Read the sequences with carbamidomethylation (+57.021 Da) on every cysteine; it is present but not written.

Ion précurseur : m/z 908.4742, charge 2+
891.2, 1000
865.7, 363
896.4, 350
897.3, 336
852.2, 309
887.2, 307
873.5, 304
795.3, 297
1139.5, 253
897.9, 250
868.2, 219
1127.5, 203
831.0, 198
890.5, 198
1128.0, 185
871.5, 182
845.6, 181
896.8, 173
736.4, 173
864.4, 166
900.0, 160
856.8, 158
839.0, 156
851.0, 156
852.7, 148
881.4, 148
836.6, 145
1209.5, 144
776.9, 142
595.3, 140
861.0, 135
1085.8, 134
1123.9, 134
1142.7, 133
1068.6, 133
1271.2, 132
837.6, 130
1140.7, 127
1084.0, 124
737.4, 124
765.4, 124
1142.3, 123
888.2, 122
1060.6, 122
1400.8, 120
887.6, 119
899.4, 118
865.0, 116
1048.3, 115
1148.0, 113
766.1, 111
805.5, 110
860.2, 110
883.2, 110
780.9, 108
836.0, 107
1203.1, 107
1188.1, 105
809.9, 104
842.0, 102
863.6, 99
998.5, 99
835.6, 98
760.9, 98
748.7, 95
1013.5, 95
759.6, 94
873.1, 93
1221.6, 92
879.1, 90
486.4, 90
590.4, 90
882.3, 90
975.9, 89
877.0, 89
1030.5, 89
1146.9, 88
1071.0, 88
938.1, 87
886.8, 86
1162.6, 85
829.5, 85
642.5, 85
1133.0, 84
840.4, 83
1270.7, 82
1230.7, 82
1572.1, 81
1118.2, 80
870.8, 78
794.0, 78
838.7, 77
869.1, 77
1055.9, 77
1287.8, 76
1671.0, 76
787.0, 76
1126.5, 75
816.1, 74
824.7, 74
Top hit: SRLSYEQFGAFLGNVK
Estimated confidence: 0.90
Competing matches: nothing close
Mass error: +1.3 ppm
Backbone bonds with an ion: 8 of 15
Observed mass: 1814.934 Da
Order taken from the database: L3-Y5, F11-K16
Fragment ions:
805.5	y8
1209.5	y11 +EQF
787.0	y14^2+ +LSY
865.0	y15^2+ +R
736.4	b6
864.4	b7 +Q
1068.6	b9 +FG
1139.5	b10 +A
590.4	b5-NH3
899.4	prec-H2O^2+
1140.7	b10 13C

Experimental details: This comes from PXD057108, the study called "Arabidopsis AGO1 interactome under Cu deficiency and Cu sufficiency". The sample originates from Arabidopsis thaliana. Conditions of this sample: strain: Col-0; material: seedlings; time: 12 days growth; extract: Strep-Tactin affinity purification of TST-AGO1 complexes. Cleaved with trypsin. The fragmentation method was CID, and the measurements were made on Orbitrap Fusion. Fragment tolerance: 0.5 m/z.